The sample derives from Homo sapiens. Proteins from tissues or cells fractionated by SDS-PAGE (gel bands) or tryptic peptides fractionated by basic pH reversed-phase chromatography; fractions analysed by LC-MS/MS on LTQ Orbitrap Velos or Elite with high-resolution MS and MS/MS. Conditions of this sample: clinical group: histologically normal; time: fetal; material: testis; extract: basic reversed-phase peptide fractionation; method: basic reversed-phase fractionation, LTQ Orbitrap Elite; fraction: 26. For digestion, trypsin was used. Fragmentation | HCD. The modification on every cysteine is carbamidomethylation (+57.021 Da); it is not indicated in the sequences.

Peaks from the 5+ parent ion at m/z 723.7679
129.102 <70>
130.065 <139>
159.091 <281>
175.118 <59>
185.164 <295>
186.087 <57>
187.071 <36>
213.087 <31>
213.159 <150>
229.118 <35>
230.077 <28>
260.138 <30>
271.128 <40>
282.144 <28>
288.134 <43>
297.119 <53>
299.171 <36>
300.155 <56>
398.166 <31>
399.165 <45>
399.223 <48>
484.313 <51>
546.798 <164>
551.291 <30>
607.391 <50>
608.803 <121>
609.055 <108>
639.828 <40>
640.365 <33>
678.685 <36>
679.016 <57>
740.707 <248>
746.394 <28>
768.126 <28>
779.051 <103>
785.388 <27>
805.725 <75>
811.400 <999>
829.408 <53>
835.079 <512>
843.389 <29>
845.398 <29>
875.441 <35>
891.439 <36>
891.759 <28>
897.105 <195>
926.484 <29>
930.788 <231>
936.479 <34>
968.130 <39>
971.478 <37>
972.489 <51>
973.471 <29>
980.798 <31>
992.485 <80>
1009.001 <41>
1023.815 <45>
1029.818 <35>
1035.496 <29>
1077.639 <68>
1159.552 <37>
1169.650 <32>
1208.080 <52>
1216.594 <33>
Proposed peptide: LVEGLQGQTWAPDWVEELREADRQKEQTFR
How sure: confident
Alternatives: none
Modified residues: none
Error: +3.2 ppm
Intensity explained: 75%
Backbone bonds with an ion: 16 of 29
Taxon: Homo sapiens
Neutral mass: 3613.803 Da
Residues the ladder does not order: L1-V2, E3-G4, L5-Q6, V15-E20, A21-D22, Q24-E26, Q27-F29
Assignments: 811.400 is y19+++ | 835.079 is y20+++ | 185.164 is a2 | 159.091 is imm. W | 740.707 is y17+++ | 930.788 is y22+++ | 897.105 is y21+++ | 546.798 is y8++ | 213.159 is b2 | 779.051 is y18+++ | 992.485 is y24+++ | 175.118 is y1 | 186.087 is int(QG) | 679.016 is y16+++ 13C | 300.155 is int(EGL) | 1208.080 is y19-NH3++ | 399.223 is b4 | 399.165 is int(PDW) | 288.134 is int(TW) | 1009.001 is y16-NH3++ | 639.828 is y10++ | 1159.552 is y18-NH3++ | 678.685 is y16+++ | 187.071 is int(EG) | 299.171 is int(GLQ) | 229.118 is int(VE) | 936.479 is y7 | 640.365 is b6 | 1216.594 is y19++ | 213.087 is int(PD) | 260.138 is int(TW-CO) | 551.291 is y4 | 973.471 is y23+++ | 926.484 is b9 | 282.144 is int(EGL-H2O)